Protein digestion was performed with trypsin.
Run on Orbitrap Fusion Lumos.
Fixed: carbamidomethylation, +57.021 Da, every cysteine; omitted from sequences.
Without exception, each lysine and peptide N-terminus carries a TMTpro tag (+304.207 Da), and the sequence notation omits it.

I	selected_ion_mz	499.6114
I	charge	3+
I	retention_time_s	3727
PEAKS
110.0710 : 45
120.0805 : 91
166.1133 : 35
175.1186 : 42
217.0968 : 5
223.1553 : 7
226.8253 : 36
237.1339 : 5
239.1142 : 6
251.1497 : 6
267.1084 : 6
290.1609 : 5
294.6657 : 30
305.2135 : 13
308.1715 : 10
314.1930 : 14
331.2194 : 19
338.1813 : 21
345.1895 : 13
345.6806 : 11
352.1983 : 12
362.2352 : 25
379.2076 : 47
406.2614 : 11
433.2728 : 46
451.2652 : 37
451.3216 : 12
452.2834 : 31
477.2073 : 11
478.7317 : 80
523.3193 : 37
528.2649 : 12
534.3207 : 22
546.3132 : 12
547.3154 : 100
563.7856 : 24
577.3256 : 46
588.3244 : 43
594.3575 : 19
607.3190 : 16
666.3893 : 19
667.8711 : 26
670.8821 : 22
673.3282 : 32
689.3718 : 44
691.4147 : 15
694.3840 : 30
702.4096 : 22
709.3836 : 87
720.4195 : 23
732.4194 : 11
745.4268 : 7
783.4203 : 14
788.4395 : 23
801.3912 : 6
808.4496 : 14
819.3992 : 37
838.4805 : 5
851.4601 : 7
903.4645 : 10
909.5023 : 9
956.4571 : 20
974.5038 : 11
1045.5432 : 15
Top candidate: FAADVTHIYR
Certainty: 99%
Mods: only the fixed ones
Error: +1.0 ppm
Matched intensity: 41%
Backbone bonds with an ion: 9 of 9
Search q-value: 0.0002
Annotated peaks:
120.0805: imm F
709.3836: b4
110.0710: imm H
689.3718: y5
588.3244: y4
175.1186: y1
523.3193: b2
451.2652: y3
452.2834: b1
294.6657: y4++
788.4395: y6
338.1813: y2
594.3575: b3
1045.5432: y9
808.4496: b5
305.2135: cleaved tag
345.1895: y5++
352.1983: internal THI
974.5038: y8
903.4645: y7
909.5023: b6